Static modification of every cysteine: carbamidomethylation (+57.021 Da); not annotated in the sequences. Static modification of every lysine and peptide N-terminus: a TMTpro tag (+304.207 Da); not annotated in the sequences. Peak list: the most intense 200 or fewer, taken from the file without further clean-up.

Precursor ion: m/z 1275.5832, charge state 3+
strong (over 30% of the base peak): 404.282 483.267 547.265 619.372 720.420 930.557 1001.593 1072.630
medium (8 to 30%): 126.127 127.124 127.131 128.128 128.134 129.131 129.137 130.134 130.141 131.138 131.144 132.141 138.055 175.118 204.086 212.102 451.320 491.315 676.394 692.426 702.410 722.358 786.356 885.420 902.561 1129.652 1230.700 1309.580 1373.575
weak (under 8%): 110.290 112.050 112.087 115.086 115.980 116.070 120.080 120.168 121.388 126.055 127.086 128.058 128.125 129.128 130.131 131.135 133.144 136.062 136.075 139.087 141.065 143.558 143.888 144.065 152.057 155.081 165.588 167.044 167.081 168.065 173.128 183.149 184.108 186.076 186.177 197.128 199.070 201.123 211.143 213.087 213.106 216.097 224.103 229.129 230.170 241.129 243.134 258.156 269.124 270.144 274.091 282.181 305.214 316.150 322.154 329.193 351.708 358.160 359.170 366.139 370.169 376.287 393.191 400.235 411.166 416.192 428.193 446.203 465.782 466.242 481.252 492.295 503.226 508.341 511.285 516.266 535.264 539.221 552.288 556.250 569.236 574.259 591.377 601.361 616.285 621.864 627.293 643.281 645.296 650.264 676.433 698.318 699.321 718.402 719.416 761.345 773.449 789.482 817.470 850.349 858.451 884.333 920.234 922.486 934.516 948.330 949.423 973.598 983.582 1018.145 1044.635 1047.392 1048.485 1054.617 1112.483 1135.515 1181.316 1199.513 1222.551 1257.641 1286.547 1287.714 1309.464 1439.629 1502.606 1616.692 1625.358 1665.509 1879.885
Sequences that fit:
1) VSQTPIAAGTGPNFSLSDLESSSYYSM[+15.9949]S[+79.9663]PGAM[+15.9949]R - good, 90%
2) VSQTPIAAGTGPNFSLSDLESSSYYS[+79.9663]M[+15.9949]SPGAM[+15.9949]R - speculative, 5%
Localization is not certain.
PTMs: oxidation on M27, phosphorylation on S28 and oxidation on M32
Molecular formula: C154[13C]7H252N39[15N]2O60PS2
Theoretical neutral mass: 3823.7283 Da
Cleavages seen: 16 of 32
Protein: Nuclear factor 1 A-type (Nfia, Q02780)
Location: 254-286
Species: Mus musculus
Neutral mass: 3823.728 Da
Annotated peaks, assuming the first:
  175.12 y1+
  322.15 y2+
  393.19 y3+
  547.27 y5+
  948.33 y8+
  404.28 b1+
  491.32 b2+
  619.37 b3+
  720.42 b4+
  817.47 b5+
  930.56 b6+
  1001.59 b7+
  1072.63 b8+
  1129.65 b9+
  1230.70 b10+
  1287.71 b11+
  258.16 y2-CH4SO+
  329.19 y3-CH4SO+
  483.27 y5-CH4SO+
  616.29 y6-H3PO4+
  650.26 y6-CH4SO+
  850.35 y8-H3PO4+
  884.33 y8-CH4SO+
  1047.39 y9-CH4SO+
  601.36 b3-H2O+
  702.41 b4-H2O+
  983.58 b7-H2O+
  1054.62 b8-H2O+
  376.29 a1+
  591.38 a3+
  692.43 a4+
  789.48 a5+
  902.56 a6+
  973.60 a7+
  1044.64 a8+
  127.09 GP-CO internal
  155.08 GP internal
  173.13 SL-CO internal
  183.15 PI-CO internal
  184.11 PN-CO internal
  201.12 SL internal
  211.14 PI internal
  212.10 PN internal
  216.10 SQ internal
  243.13 LE internal
  269.12 GPN internal
  282.18 PIA internal
  316.15 LSD internal
  358.16 DLE internal
  359.17 PNF internal
  370.17 TGPN internal
  416.19 GPNF internal
  446.20 PNFS internal
  511.29 PIAAGT internal
  112.09 Imm-R-NH3
  120.08 Imm-F
  136.08 Imm-Y
  305.21 whole tag
  126.13 reporter
  127.12 reporter
  127.13 reporter
  128.13 reporter
  128.13 reporter
  128.13 reporter
  129.13 reporter
  129.13 reporter
  129.14 reporter
  130.13 reporter
  130.13 reporter
  130.14 reporter
  131.14 reporter
  131.14 reporter
  131.14 reporter
  132.14 reporter
  133.14 reporter
  213.11 PN internal isotope

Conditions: The specimen is from Mus musculus. Sample conditions: material: chondrocytes; extract: phosphopeptide enriched (Fe-NTA); fraction: 12. Enzymatic digestion was performed using trypsin. The instrument in this experiment was Orbitrap Fusion Lumos.